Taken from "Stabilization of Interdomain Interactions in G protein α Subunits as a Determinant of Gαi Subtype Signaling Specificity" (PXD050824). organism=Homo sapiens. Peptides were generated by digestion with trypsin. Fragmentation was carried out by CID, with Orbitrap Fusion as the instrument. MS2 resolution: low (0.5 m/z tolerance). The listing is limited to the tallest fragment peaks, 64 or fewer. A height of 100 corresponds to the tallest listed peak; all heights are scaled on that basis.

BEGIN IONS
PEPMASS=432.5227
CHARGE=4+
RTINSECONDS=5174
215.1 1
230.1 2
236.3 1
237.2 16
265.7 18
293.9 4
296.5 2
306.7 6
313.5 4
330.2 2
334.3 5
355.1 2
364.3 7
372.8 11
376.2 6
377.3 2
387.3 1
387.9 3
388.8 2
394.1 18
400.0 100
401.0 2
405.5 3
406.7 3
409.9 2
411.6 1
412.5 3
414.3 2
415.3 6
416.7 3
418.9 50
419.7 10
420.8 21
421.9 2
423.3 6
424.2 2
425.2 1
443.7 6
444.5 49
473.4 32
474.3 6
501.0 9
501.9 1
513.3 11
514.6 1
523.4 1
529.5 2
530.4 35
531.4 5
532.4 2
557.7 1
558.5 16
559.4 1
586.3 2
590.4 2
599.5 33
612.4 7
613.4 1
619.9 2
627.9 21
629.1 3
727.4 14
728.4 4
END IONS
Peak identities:
444.5,y(4)++
530.4,y(3)
599.5,b(7)++
473.4,y(2)
420.8,b(6)++
627.9,b(8)++
265.7,y(3)++
237.2,y(2)++
558.5,y(6)++
727.4,b(5)
513.3,b(3)
372.8,y(6)+++
501.0,y(5)++
612.4,b(4)
364.3,b(5)++
474.3,y(2) M+1
376.2,y(1)
531.4,y(3) M+1
728.4,b(5) M+1
377.3,y(1) M+1
613.4,b(4) M+1
Sequence: [+229.1629]-GPEVDIK[+229.1629]GPK[+229.1629], probability 55% or [+229.1629]-APDVDIK[+229.1629]GPK[+229.1629], probability 35%
More than one peptide fits the precursor and some of the fragments.